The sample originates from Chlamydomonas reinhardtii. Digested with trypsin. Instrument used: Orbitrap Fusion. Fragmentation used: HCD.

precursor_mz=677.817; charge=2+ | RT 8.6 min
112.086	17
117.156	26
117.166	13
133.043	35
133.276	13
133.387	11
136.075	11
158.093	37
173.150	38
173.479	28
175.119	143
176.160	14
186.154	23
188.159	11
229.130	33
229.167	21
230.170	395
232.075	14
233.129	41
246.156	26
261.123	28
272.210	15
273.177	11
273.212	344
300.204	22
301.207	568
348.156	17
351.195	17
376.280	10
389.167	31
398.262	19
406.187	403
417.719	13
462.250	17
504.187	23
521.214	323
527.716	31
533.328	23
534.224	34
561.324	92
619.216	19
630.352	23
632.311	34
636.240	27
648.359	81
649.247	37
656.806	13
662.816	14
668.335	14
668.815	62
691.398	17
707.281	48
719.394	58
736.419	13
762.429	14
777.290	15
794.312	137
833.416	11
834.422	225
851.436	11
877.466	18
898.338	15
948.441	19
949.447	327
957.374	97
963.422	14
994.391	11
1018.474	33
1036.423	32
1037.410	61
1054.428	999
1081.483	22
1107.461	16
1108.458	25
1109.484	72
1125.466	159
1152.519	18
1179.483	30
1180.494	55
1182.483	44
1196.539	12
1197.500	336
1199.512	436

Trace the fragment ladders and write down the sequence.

The precursor sits at m/z 677.817 with charge 2+, so the neutral mass is 1353.619 Da.

y ions in order from the C-terminus, measured from water plus a proton (19.018):
y1 175.119: +156.101 = R
y2 246.156: +71.037 = A
y3 406.187: +160.031 = C(+57.02)
y4 521.214: +115.027 = D
y5 636.240: +115.026 = D
y6 707.281: +71.041 = A
y7 794.312: +87.031 = S
y8 957.374: +163.062 = Y
y9 1054.428: +97.054 = P
The gap from the last y ion to the whole peptide (MH+) is 300.20, which corresponds to A with the terminal +229.16

Start at 1.007 (a proton) and follow the b series from the N-terminus:
b1 301.207: +300.200 = A with the terminal +229.16
b2 398.262: +97.055 = P
b3 561.324: +163.062 = Y
b4 648.359: +87.035 = S
b5 719.394: +71.035 = A
b6 834.422: +115.028 = D
b7 949.447: +115.025 = D
b8 1109.484: +160.037 = C(+57.02)
Last b ion to whole peptide (MH+, less water): 227.13 = a gap, perhaps A + R, or L/I + N, or Q + V

The sequence assigned to this spectrum is (+229.16)-APYSADDC(+57.02)AR, and its computed mass is 1353.619 Da.

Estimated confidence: 99%
Assignments: 112.086 [R-17 immonium]; 133.043 [C(cam) immonium]; 136.075 [Y immonium]; 158.093 [y1-17]; 175.119 [y1]; 229.130 [y2-17]; 230.170 [whole tag]; 232.075 [int C(+57.02)A]; 233.129 [int PY-28]; 246.156 [y2]; 261.123 [int PY]; 273.212 [a1]; 301.207 [b1]; 348.156 [int PYS]; 398.262 [b2]; 406.187 [y3]; 504.187 [y4-17]; 521.214 [y4]; 527.716 [y9^2]; 533.328 [a3]; 534.224 [int PYSAD]; 561.324 [b3]; 619.216 [y5-17]; 630.352 [b4-18]; 636.240 [y5]; 648.359 [b4]; 649.247 [int PYSADD]; 668.815 [p-18^2]; 691.398 [a5]; 707.281 [y6]; 719.394 [b5]; 777.290 [y7-17]; 794.312 [y7]; 834.422 [b6]; 949.447 [b7]; 957.374 [y8]; 1036.423 [y9-18]; 1037.410 [y9-17]; 1054.428 [y9]; 1081.483 [a8]; 1109.484 [b8]